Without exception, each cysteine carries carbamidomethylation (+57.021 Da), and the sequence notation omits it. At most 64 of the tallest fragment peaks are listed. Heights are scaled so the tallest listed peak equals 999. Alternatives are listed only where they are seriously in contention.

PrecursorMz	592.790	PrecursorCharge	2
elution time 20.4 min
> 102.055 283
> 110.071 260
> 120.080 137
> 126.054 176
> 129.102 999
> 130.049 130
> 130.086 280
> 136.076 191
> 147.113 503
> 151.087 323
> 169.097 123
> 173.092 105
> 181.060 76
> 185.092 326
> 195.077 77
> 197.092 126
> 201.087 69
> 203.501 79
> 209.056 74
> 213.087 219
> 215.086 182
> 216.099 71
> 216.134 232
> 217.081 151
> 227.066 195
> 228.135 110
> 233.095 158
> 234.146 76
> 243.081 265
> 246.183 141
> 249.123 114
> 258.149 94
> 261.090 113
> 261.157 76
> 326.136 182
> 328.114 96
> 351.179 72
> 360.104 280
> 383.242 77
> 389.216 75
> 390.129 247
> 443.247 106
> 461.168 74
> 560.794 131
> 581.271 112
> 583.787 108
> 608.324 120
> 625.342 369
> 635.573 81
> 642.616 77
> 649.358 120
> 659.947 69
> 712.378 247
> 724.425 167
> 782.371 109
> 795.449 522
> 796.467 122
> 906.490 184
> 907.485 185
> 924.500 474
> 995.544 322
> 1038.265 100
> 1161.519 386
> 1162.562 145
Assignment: [Acetyl]-M[Oxidation]AEAVQNHVK (0.99)
PTMs: acetylation on the N-terminus and oxidation on M1
Measured neutral mass: 1183.565 Da
Stretches of unproven order: Q6-N7
Fragment ions: {"y1 +K": 147.11, "y2 +V": 246.18, "y3 +H": 383.24, "y5 +QN": 625.34, "y7 +AV": 795.45, "y8 +E": 924.50, "y9 +A": 995.54, "b2 +[Acetyl]-M[Oxidation]A": 261.09, "b3 +E": 390.13, "b4 +A": 461.17, "y1-H2O": 129.10, "y1-NH3": 130.09, "y5-NH3": 608.32, "y8-H2O": 906.49, "b2-CH4SO": 197.09, "b2-H2O": 243.08, "b3-CH4SO": 326.14, "a2": 233.10, "parent-CH4SO++": 560.79, "parent-H2O++": 583.79, "int NHV": 351.18, "immonium E": 102.06, "immonium H": 110.07, "y8-H2O 13C": 907.49}

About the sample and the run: organism=Homo sapiens. Protein cleavage by trypsin. Frag. method: HCD.